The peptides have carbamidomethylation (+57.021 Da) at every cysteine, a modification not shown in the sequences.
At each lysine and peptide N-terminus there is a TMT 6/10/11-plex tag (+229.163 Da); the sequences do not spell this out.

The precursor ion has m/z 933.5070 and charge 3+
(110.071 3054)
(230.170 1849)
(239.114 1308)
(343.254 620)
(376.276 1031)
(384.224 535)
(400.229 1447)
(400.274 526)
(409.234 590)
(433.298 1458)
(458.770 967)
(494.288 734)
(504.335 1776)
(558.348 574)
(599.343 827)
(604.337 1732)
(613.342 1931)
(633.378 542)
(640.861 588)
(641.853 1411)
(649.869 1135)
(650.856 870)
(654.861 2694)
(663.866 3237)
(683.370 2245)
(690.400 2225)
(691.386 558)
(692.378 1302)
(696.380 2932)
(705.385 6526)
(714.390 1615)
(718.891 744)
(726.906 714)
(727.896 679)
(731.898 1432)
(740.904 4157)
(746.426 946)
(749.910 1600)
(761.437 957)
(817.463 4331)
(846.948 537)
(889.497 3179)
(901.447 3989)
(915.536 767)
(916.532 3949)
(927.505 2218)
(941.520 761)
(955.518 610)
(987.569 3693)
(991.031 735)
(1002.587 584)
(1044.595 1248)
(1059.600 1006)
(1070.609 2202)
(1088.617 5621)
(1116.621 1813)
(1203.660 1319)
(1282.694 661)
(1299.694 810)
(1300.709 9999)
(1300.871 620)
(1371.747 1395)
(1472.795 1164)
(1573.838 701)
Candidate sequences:
- LGASTSAVATHTTAPSGGLAGAGEAGK (prob. 0.99)
PTMs: only the fixed ones
Formula: C113[13C]8H202N32[15N]2O41
Theoretical neutral mass: 2797.4976 Da
Explained intensity: 78%
From protein: Coronin (CORO1B, A0ABI8A6A9)
Residues: 573-599
Organism: Felis catus
What each peak is: 376.276 y1, 433.298 y2, 504.335 y3, 633.378 y4, 690.400 y5, 761.437 y6, 889.497 y8, 1002.587 y9, 1059.600 y10, 1116.621 y11, 1203.660 y12, 1300.709 y13, 650.856 y13++, 1371.747 y14, 1472.795 y15, 1573.838 y16, 343.254 b1, 400.274 b2, 558.348 b4, 746.426 b6, 817.463 b7, 916.532 b8, 987.569 b9, 1088.617 b10, 613.342 b11++, 663.866 b12++, 714.390 b13++, 749.910 b14++, 955.518 b19++, 991.031 b20++, 1282.694 y13-H2O, 641.853 y13-H2O++, 727.896 y15-H2O++, 846.948 y17-H2O++, 1070.609 b10-H2O, 604.337 b11-H2O++, 654.861 b12-H2O++, 705.385 b13-H2O++, 740.904 b14-H2O++, 927.505 precursor-H2O+++, 239.114 int TH, 110.071 immonium H, 230.170 tag ion

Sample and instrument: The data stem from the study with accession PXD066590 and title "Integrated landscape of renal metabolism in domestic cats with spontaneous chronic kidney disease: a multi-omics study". The analysed material came from Felis catus. The sample: material: kidney cortex. The protease used was trypsin. Instrument of acquisition: Orbitrap Fusion Lumos.